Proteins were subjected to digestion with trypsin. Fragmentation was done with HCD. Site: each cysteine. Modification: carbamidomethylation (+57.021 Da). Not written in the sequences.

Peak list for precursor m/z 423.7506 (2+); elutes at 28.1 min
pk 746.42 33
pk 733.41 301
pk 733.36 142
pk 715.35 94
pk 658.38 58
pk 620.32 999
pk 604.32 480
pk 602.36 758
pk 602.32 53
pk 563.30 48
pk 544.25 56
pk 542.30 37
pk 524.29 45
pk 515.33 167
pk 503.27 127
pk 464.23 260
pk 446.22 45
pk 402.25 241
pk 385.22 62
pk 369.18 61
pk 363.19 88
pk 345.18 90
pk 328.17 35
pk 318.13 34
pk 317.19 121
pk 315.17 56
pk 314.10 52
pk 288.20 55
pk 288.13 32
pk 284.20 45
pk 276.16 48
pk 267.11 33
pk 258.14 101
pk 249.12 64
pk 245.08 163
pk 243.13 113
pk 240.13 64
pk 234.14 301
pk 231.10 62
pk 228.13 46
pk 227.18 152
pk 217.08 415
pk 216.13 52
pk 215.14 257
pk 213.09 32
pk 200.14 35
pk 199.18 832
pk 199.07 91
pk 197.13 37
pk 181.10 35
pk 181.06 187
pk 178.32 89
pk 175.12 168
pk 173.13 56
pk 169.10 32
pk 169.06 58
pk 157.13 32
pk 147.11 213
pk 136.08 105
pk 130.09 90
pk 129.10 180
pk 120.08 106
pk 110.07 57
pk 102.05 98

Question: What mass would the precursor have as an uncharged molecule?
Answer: It comes to 845.487 Da, via (m/z − 1.00728) × 2.

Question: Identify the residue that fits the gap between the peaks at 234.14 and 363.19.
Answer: The distance between the peaks is 129.05, which fits the residue mass of glutamate (E), 129.04.

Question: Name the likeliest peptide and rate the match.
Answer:
1. LLGVTESK (prob. 99%)

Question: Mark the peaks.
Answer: y1 = 147.11, y2 = 234.14, y3 = 363.19, y4 = 464.23, y5 = 563.30, y6 = 620.32, y7 = 733.41, b2 = 227.18, b3 = 284.20, y1-H2O = 129.10, y1-NH3 = 130.09, y2-H2O = 216.13, y3-H2O = 345.18, y4-H2O = 446.22, y6-H2O = 602.32, a2 = 199.18, int. GVT-H2O = 240.13, int. GVT = 258.14, int. TES = 318.13, E immonium = 102.05
Likely co-fragmented peptide: LETWAAR (2+), giving y1 = 175.12, b2 = 243.13, y3 = 317.19, y4 = 503.27, y5 = 604.32, y6 = 733.36